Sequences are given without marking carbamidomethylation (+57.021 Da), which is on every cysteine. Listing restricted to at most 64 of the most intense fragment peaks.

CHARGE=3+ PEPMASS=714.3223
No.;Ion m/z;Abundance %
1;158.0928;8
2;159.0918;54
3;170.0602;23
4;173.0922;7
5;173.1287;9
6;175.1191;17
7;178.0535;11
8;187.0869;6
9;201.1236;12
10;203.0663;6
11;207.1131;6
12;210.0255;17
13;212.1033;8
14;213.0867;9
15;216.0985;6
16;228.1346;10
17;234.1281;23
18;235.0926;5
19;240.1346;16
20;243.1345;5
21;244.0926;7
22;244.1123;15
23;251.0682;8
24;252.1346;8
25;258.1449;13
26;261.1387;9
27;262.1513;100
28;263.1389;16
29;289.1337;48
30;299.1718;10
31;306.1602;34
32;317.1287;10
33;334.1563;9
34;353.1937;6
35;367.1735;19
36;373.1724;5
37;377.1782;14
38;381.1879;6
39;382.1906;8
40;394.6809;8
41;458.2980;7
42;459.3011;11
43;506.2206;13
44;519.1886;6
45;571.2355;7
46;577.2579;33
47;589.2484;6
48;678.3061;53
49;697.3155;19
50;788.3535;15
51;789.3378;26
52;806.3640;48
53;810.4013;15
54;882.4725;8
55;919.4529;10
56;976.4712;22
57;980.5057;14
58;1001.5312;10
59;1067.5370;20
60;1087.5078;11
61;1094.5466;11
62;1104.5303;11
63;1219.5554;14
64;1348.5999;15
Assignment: WFSDEKEDQGIQTAEDSR
Estimated confidence: 0.99
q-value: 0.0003 | Neutral mass: 2139.945 Da | Stretches of unproven order: W1-F2, S3-K6
Peaks accounted for: {"158.0928": "y_1-NH3", "159.0918": "immonium W", "173.0922": "TA internal", "175.1191": "y_1", "203.0663": "SD internal", "216.0985": "DQ-CO internal", "240.1346": "EK-H2O internal", "244.0926": "DQ internal", "258.1449": "EK internal", "262.1513": "y_2", "289.1337": "y_5^2+", "299.1718": "QGI internal", "306.1602": "a_2", "334.1563": "b_2", "373.1724": "DEK internal", "377.1782": "y_3", "394.6809": "y_7-H2O^2+", "506.2206": "y_4", "577.2579": "y_5", "678.3061": "y_6", "788.3535": "y_7-H2O", "789.3378": "y_7-NH3", "806.3640": "y_7", "919.4529": "y_8", "976.4712": "y_9", "1087.5078": "y_10-NH3", "1104.5303": "y_10", "1219.5554": "y_11", "1348.5999": "y_12"}

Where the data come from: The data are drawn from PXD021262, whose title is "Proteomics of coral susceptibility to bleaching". Sample details: organism: Montipora capitata; material: coral tissue and skeletal matrix. The protease here was trypsin. Instrument used: Q Exactive. Fragmentation used: HCD.